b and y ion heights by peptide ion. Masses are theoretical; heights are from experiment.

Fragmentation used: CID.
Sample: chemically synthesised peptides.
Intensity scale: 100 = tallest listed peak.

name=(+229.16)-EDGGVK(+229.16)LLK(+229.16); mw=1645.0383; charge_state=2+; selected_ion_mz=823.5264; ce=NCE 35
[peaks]
    m/z=359.213, I=5.0 = b1
    m/z=376.276, I=27.0 = y1
    m/z=474.240, I=30.0 = b2
    m/z=480.355, I=3.0 = y4++
    m/z=489.360, I=10.0 = y2
    m/z=522.808, I=4.0 = b6++
    m/z=529.889, I=3.0 = y5++
    m/z=531.261, I=4.0 = b3
    m/z=558.399, I=2.0 = y6++
    m/z=579.350, I=7.0 = b7++
    m/z=586.910, I=100.0 = y7++
    m/z=588.283, I=9.0 = b4
    m/z=602.444, I=8.0 = y3
    m/z=635.892, I=16.0 = b8++
    m/z=644.424, I=21.0 = y8++
    m/z=687.351, I=5.0 = b5
    m/z=959.702, I=9.0 = y4
    m/z=1044.609, I=9.0 = b6
    m/z=1058.770, I=2.0 = y5
    m/z=1115.792, I=3.0 = y6
    m/z=1157.693, I=10.0 = b7
    m/z=1172.813, I=34.0 = y7
    m/z=1270.777, I=18.0 = b8
    m/z=1287.840, I=9.0 = y8
$$$$

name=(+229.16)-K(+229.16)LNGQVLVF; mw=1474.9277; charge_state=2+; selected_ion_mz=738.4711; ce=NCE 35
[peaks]
    m/z=436.292, I=1.0 = b4++
    m/z=500.321, I=30.0 = b5++
    m/z=549.855, I=41.0 = b6++
    m/z=587.428, I=2.0 = b1
    m/z=605.366, I=2.0 = y5
    m/z=606.397, I=100.0 = b7++
    m/z=655.932, I=78.0 = b8++
    m/z=700.512, I=1.0 = b2
    m/z=814.555, I=1.0 = b3
    m/z=999.635, I=3.0 = b5
    m/z=1098.703, I=3.0 = b6
    m/z=1211.788, I=2.0 = b7
$$$$

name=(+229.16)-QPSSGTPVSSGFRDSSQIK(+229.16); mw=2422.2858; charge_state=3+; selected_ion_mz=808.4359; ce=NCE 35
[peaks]
    m/z=358.229, I=28.2 = b1
    m/z=376.276, I=14.1 = y1
    m/z=455.282, I=1.4 = b2
    m/z=489.360, I=7.0 = y2
    m/z=542.314, I=2.8 = b3
    m/z=605.343, I=2.8 = y8++
    m/z=617.418, I=4.2 = y3
    m/z=629.346, I=2.8 = b4
    m/z=633.854, I=2.8 = y9++
    m/z=677.370, I=2.8 = y10++
    m/z=686.367, I=2.8 = b5
    m/z=704.450, I=5.6 = y4
    m/z=720.886, I=5.6 = y11++
    m/z=759.399, I=12.7 = b13++
    m/z=770.420, I=7.0 = y12++
    m/z=787.415, I=85.9 = b6
    m/z=791.482, I=33.8 = y5
    m/z=816.913, I=14.1 = b14++
    m/z=818.946, I=11.3 = y13++
    m/z=860.429, I=4.2 = b15++
    m/z=884.468, I=1.4 = b7
    m/z=897.981, I=4.2 = y15++
    m/z=903.945, I=1.4 = b16++
    m/z=906.509, I=8.5 = y6
    m/z=941.497, I=7.0 = y16++
    m/z=967.974, I=5.6 = b17++
    m/z=983.536, I=2.8 = b8
    m/z=985.013, I=7.0 = y17++
    m/z=1024.516, I=28.2 = b18++
    m/z=1033.539, I=100.0 = y18++
    m/z=1070.568, I=2.8 = b9
    m/z=1214.621, I=1.4 = b11
    m/z=1361.690, I=1.4 = b12
    m/z=1440.764, I=2.8 = y11
    m/z=1636.886, I=1.4 = y13
$$$$

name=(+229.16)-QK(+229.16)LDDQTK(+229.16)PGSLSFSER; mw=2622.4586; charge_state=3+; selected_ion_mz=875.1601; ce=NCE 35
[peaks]
    m/z=358.229, I=6.0 = b1
    m/z=391.194, I=3.0 = y3
    m/z=414.789, I=2.0 = b3++
    m/z=472.302, I=23.0 = b4++
    m/z=490.246, I=2.0 = y9++
    m/z=529.816, I=40.0 = b5++
    m/z=538.262, I=2.0 = y4
    m/z=593.845, I=4.0 = b6++
    m/z=625.294, I=4.0 = y5
    m/z=644.369, I=5.0 = b7++
    m/z=668.875, I=14.0 = y10++
    m/z=715.487, I=8.0 = b2
    m/z=719.399, I=11.0 = y11++
    m/z=738.378, I=4.0 = y6
    m/z=783.428, I=85.0 = y12++
    m/z=822.998, I=66.0 = b8++
    m/z=825.410, I=4.0 = y7
    m/z=828.571, I=6.0 = b3
    m/z=840.941, I=100.0 = y13++
    m/z=882.432, I=3.0 = y8
    m/z=898.455, I=2.0 = y14++
    m/z=900.035, I=5.0 = b10++
    m/z=943.598, I=61.0 = b4
    m/z=954.997, I=4.0 = y15++
    m/z=979.484, I=65.0 = y9
    m/z=1000.093, I=6.0 = b12++
    m/z=1043.609, I=4.0 = b13++
    m/z=1058.625, I=84.0 = b5
    m/z=1117.143, I=5.0 = b14++
    m/z=1133.626, I=11.0 = y16++
    m/z=1160.659, I=5.0 = b15++
    m/z=1186.683, I=4.0 = b6
    m/z=1225.181, I=42.0 = b16++
    m/z=1287.731, I=5.0 = b7
    m/z=1336.742, I=4.0 = y10
    m/z=1437.790, I=2.0 = y11
    m/z=1565.849, I=9.0 = y12
    m/z=1644.989, I=2.0 = b8
    m/z=1680.875, I=8.0 = y13
$$$$

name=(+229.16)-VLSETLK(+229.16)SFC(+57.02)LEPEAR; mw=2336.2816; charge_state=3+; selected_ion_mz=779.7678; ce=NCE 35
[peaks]
    m/z=246.156, I=14.0 = y2
    m/z=301.151, I=5.0 = y5++
    m/z=329.239, I=10.0 = b1
    m/z=442.323, I=7.0 = b2
    m/z=472.251, I=32.0 = y4
    m/z=529.355, I=3.0 = b3
    m/z=601.294, I=5.0 = y5
    m/z=615.397, I=20.0 = b7++
    m/z=658.397, I=8.0 = b4
    m/z=658.913, I=12.0 = b8++
    m/z=714.378, I=7.0 = y6
    m/z=732.447, I=13.0 = b9++
    m/z=733.387, I=12.0 = y10++
    m/z=759.445, I=13.0 = b5
    m/z=789.929, I=2.0 = y11++
    m/z=812.463, I=16.0 = b10++
    m/z=840.453, I=12.0 = y12++
    m/z=869.005, I=13.0 = b11++
    m/z=872.529, I=4.0 = b6
    m/z=874.409, I=6.0 = y7
    m/z=904.974, I=4.0 = y13++
    m/z=933.526, I=100.0 = b12++
    m/z=948.490, I=15.0 = y14++
    m/z=982.052, I=3.0 = b13++
    m/z=1005.032, I=45.0 = y15++
    m/z=1021.477, I=6.0 = y8
    m/z=1046.574, I=63.0 = b14++
    m/z=1082.092, I=14.0 = b15++
    m/z=1108.509, I=12.0 = y9
    m/z=1229.787, I=1.0 = b7
    m/z=1463.887, I=1.0 = b9
    m/z=1465.767, I=1.0 = y10
$$$$